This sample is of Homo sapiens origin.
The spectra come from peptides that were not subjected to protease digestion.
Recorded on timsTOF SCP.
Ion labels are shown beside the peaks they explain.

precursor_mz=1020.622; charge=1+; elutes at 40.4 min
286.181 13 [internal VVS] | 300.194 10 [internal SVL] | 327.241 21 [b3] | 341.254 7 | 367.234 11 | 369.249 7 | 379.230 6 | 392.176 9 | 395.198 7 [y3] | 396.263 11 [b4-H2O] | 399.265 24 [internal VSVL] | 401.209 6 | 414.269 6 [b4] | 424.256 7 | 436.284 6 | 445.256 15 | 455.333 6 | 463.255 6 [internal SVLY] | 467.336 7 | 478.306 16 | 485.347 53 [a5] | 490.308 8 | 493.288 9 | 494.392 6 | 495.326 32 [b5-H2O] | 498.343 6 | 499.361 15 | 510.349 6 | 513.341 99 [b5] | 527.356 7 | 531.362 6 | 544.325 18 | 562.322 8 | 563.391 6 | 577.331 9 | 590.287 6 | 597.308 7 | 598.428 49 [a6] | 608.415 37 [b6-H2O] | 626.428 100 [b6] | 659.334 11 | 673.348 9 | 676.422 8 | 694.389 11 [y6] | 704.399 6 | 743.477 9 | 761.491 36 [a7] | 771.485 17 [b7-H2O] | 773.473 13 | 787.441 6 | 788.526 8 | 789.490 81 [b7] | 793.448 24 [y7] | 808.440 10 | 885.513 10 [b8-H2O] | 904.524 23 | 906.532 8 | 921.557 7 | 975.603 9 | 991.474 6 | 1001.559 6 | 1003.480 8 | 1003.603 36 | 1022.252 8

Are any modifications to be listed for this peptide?
Negative.

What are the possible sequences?
KVVSVLYNV
Posterior probability: 99%

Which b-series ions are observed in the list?
b3, b4, b5, b6 and b7.

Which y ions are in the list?
y3, y6 and y7.